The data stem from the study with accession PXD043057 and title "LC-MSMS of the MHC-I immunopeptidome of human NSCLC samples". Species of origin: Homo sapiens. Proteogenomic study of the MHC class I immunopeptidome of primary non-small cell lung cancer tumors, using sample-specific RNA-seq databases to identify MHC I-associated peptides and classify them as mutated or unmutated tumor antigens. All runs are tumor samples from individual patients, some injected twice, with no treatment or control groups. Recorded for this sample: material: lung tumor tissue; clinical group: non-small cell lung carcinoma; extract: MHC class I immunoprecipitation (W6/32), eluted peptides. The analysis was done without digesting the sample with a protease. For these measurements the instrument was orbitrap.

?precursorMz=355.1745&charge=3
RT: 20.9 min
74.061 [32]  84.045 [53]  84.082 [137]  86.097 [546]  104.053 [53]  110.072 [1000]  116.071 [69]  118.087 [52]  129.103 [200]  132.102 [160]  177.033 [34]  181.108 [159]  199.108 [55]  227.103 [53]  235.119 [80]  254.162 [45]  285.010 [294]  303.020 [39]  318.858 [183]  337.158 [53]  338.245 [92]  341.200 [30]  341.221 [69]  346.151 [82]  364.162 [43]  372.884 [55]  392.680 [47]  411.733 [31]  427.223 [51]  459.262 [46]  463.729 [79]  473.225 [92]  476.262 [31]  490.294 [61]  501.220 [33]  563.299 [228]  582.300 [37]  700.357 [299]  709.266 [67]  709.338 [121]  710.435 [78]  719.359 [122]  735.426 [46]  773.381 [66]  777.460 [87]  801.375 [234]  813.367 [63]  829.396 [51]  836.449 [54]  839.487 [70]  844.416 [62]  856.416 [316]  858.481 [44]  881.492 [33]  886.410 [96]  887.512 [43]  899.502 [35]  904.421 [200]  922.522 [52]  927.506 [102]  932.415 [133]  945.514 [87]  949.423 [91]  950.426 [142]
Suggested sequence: HPEHSRGML
Confidence: confident, 99%
Mods: none
Precursor mass error: -1.2 ppm
Share of listed intensity explained: 50%
Protein: 45 kDa calcium-binding protein (SDF4, Q9BRK5)
Position in protein: 226-234
Residues whose order the peaks leave open: R6-G7
Marked peaks:
74.061 [32] [?]  84.045 [53] [imm E-18]  84.082 [137] [?]  86.097 [546] [imm L/I]  104.053 [53] [imm M]  110.072 [1000] [imm H]  116.071 [69] [?]  118.087 [52] [?]  129.103 [200] [?]  132.102 [160] [y1]  177.033 [34] [?]  181.108 [159] [?]  199.108 [55] [int PE-28]  227.103 [53] [int PE]  235.119 [80] [b2]  254.162 [45] [?]  285.010 [294] [?]  303.020 [39] [?]  318.858 [183] [?]  337.158 [53] [?]  338.245 [92] [?]  341.200 [30] [?]  341.221 [69] [?]  346.151 [82] [b3-18]  364.162 [43] [b3]  372.884 [55] [?]  392.680 [47] [b7-17^2+]  411.733 [31] [?]  427.223 [51] [?]  459.262 [46] [?]  463.729 [79] [y8^2+]  473.225 [92] [a4]  476.262 [31] [y4]  490.294 [61] [?]  501.220 [33] [b4]  563.299 [228] [y5]  582.300 [37] [?]  700.357 [299] [y6]  709.266 [67] [?]  709.338 [121] [?]  710.435 [78] [?]  719.359 [122] [?]  735.426 [46] [?]  773.381 [66] [a7]  777.460 [87] [?]  801.375 [234] [b7]  813.367 [63] [?]  829.396 [51] [y7]  836.449 [54] [?]  839.487 [70] [?]  844.416 [62] [?]  856.416 [316] [?]  858.481 [44] [?]  881.492 [33] [?]  886.410 [96] [?]  887.512 [43] [?]  899.502 [35] [?]  904.421 [200] [a8]  922.522 [52] [?]  927.506 [102] [?]  932.415 [133] [b8]  945.514 [87] [?]  949.423 [91] [?]  950.426 [142] [?]